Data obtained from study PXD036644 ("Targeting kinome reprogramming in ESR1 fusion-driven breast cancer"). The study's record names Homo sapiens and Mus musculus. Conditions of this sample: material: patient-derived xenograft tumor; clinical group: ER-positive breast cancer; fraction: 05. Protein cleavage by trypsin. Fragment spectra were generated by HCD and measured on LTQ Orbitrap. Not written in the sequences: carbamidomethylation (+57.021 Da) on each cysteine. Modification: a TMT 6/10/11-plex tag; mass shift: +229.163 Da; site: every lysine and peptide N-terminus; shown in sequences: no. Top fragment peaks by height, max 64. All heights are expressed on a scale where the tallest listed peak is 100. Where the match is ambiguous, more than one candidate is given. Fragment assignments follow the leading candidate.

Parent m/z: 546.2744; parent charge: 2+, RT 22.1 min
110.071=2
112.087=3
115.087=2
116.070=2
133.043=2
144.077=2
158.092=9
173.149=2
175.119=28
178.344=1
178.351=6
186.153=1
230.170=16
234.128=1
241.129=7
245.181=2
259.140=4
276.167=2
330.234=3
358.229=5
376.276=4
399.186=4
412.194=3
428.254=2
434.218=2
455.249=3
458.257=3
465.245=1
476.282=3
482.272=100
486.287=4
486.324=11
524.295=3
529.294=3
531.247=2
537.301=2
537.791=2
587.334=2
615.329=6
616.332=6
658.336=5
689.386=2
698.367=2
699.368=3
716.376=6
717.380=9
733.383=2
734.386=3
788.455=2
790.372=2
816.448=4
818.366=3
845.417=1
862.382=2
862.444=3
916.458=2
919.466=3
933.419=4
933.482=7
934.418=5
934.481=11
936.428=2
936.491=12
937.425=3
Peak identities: y1 175.12, tag ion 230.17, y1-NH3 158.09, b4 658.34, b5 818.37, b3 529.29, R-NH3 immonium 112.09, b2 458.26, y3 434.22, C(cam) immonium 133.04, a5 790.37
Best candidate: NNAECVR
How sure: 0.75
Could also be: QDANCVR [0.15]
Different peptides fit this precursor.